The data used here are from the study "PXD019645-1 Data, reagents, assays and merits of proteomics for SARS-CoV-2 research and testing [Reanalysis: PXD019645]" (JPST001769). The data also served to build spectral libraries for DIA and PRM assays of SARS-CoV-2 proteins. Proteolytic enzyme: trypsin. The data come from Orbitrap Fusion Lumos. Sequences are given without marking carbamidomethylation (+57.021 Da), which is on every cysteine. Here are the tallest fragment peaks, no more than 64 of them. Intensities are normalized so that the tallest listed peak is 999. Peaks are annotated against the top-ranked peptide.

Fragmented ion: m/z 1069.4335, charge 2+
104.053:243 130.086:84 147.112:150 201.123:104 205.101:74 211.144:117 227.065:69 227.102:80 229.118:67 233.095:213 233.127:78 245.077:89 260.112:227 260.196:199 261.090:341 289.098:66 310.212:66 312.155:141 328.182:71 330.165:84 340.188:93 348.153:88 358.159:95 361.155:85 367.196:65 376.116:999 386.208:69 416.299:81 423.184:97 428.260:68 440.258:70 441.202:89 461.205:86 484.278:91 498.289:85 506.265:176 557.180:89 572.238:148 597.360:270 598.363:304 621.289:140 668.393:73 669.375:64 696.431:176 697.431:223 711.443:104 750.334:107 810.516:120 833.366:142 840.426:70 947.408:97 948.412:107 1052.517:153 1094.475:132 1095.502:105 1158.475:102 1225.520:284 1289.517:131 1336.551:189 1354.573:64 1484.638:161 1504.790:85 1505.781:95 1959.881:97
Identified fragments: {"y1 +K": 147.112, "y2 +L": 260.196, "y4 +DM": 506.265, "y5 +D": 621.289, "y6 +E": 750.334, "y9 +FNM[Oxidation]": 1158.475, "y10 +M": 1289.517, "b2 +ME": 261.090, "b3 +D": 376.116, "y1-NH3": 130.086, "y7-CH4SO": 833.366, "y8-CH4SO": 947.408, "y9-CH4SO": 1094.475, "y10-CH4SO": 1225.520, "b5-H2O": 572.238, "a2": 233.095, "internal-DLT-H2O": 312.155, "internal-DLT": 330.165, "internal-EDL": 358.159, "internal-TMQ": 361.155, "internal-DLTM": 461.205, "Imm-M": 104.053, "y8-CH4SO iso1": 948.412}
Candidate sequences:
  MEDLTMQMFNM[Oxidation]EDDMLK: almost certain, 99%
Molecular formula: C87H140N20O32S5 | Calculated monoisotopic mass: 2136.8546 Da | Mass error: -1.0 ppm | Matched intensity: 49% | Bond coverage: 9 of 16 | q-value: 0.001